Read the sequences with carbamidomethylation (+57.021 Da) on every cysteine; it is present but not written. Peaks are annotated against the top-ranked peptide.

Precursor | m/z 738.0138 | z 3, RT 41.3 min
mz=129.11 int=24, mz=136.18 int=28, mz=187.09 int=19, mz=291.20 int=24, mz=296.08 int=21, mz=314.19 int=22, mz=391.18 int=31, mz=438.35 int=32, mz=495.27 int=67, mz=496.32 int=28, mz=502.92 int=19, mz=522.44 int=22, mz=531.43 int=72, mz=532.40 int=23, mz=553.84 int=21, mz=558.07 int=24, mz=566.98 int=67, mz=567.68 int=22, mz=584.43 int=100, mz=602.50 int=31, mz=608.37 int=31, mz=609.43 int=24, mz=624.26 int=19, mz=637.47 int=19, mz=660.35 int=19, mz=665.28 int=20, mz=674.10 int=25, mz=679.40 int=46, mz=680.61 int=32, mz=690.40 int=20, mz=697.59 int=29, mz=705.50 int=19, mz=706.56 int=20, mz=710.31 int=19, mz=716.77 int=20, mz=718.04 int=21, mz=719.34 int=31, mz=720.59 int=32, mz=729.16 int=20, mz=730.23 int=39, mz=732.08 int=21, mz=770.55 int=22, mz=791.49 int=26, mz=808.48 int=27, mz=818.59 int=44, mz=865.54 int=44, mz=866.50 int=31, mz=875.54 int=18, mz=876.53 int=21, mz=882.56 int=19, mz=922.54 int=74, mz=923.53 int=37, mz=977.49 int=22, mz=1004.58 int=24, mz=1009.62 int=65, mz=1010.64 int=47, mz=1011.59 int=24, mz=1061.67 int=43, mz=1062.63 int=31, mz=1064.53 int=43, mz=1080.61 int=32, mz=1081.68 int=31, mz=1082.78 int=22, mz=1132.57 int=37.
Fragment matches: 291.20 y3 +GSK, 438.35 y4 +F, 495.27 y5 +G, 608.37 y6 +L, 679.40 y7 +A, 808.48 y8 +E, 865.54 y9 +G, 922.54 y10 +G, 1009.62 y11 +S, 1080.61 y12 +A, 391.18 b3 +YAR, 660.35 b6 +PGD, 818.59 b8 +SA, 875.54 b9 +G, 1004.58 b10 +E, 502.92 b10++, 1061.67 b11 +G, 531.43 b11++, 1132.57 b12 +A, 566.98 b12++, 602.50 b13++ +A, 129.11 y1-H2O, 791.49 y8-NH3, 558.07 b12-H2O++, 732.08 precursor-H2O+++, 136.18 Imm-Y, 496.32 y5 isotope, 866.50 y9 isotope, 923.53 y10 isotope, 1010.64 y11 isotope, 1062.63 b11 isotope
Possible identities:
* YARPGDSAGEGAASGGEALGFGSK (prob. 99%)
Modifications: none | Chemical formula: C93H142N28O35 | Theoretical neutral mass: 2211.0192 Da | Backbone bonds with an ion: 16 of 23 | Precursor neutral mass: 2211.020 Da | Residues the ladder does not order: Y1-R3, P4-D6, S7-A8, G22-K24

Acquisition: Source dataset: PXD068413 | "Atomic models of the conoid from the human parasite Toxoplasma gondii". Sampled organism(s): Toxoplasma gondii. Enzyme: trypsin. Instrument used: Orbitrap Eclipse. Fragment m/z values are accurate only to about 0.5.